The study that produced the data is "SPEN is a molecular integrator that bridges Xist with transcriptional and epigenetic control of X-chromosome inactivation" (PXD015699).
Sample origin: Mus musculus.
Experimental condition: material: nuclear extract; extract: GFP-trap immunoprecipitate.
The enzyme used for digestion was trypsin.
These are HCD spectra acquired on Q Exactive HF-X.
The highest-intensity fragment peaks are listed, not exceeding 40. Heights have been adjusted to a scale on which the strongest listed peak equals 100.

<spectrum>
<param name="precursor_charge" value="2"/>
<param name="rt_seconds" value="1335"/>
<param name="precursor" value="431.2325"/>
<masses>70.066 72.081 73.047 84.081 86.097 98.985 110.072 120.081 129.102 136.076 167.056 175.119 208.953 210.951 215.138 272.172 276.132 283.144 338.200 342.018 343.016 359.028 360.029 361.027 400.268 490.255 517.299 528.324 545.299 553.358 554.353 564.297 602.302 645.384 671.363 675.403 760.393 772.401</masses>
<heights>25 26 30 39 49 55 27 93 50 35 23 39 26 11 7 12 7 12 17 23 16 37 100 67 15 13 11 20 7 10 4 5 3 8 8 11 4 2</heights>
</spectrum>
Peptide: DAFQKPR, 98%
Mods: none
Elemental formula: C38H60N12O11
Explained intensity: 27%
Backbone bonds with an ion: 5 of 6
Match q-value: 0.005
From protein: Transcription factor 7-like 1 (Tcf7l1, Q9Z1J1)
Protein positions: 90-96
Organism: Mus musculus
Neutral mass: 860.450 Da
Order not shown by the fragments: D1-A2
Annotated peaks:
  70.066 immonium P
  84.081 immonium K-NH3
  120.081 immonium F
  175.119 y(1)+
  272.172 y(2)+
  338.200 y(5)++
  400.268 y(3)+
  528.324 y(4)+